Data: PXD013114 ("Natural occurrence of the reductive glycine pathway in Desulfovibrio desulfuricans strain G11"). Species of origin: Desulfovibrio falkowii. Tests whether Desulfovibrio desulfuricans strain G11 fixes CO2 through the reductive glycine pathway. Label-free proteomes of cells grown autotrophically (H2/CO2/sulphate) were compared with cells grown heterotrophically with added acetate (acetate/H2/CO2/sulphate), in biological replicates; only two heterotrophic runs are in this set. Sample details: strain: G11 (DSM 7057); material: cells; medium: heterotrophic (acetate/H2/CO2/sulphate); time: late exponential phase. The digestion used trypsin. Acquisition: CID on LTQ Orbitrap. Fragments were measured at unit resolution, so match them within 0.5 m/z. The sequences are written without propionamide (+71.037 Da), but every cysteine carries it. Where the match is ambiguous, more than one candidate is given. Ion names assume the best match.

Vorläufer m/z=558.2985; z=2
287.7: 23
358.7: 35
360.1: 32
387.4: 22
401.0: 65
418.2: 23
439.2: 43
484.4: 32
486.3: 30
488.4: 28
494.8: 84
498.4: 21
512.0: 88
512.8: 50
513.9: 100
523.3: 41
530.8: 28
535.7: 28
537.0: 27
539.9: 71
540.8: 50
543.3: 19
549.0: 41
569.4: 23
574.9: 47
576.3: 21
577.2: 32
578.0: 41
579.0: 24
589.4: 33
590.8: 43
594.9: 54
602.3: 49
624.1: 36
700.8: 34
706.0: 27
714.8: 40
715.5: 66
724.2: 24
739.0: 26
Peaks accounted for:
b4	401.0
y4	418.2
prec-H2O(2+)	549.0
y6	602.3
y7	715.5
ID: DGDIILAVDGK
Reliability: good
PTMs: none; Formula: C48H82N12O18; Calculated monoisotopic mass: 1114.5870 Da; Precursor mass error: -4.1 ppm; Protein: Probable periplasmic serine endoprotease DegP-like (Defa_11790, A0ABQ0E7R8); Position in protein: 311-321; Precursor neutral mass: 1114.582 Da